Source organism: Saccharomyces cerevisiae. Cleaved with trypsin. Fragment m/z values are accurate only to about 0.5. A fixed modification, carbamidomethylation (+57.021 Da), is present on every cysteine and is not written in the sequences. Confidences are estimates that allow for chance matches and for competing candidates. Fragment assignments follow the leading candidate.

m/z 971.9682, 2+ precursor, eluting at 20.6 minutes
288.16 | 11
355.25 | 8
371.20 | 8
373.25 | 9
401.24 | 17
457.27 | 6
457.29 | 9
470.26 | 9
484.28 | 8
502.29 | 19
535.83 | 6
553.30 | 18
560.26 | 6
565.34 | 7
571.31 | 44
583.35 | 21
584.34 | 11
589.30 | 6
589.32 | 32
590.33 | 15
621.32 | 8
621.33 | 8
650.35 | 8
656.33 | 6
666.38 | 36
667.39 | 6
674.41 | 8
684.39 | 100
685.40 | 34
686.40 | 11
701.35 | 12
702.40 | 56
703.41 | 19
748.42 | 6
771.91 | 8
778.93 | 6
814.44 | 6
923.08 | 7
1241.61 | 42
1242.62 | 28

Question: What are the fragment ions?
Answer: 457.29 (y3); 701.35 (y5); 814.44 (y6); 1241.61 (y10); 621.33 (y10^2); 771.91 (y13^2); 288.16 (b3); 401.24 (b4); 502.29 (b5); 589.32 (b6); 702.40 (b7); 484.28 (b5-H2O); 571.31 (b6-H2O); 684.39 (b7-H2O); 373.25 (a4); 674.41 (a7); 590.33 (b6 M+1); 685.40 (b7-H2O M+1); 703.41 (b7 M+1)

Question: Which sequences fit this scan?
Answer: SEALTSLPQSDIDEYFK, 99%

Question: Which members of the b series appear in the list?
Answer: b3, b4, b5, b6 and b7.

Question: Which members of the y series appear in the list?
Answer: y3, y5, y6, y10 and y13.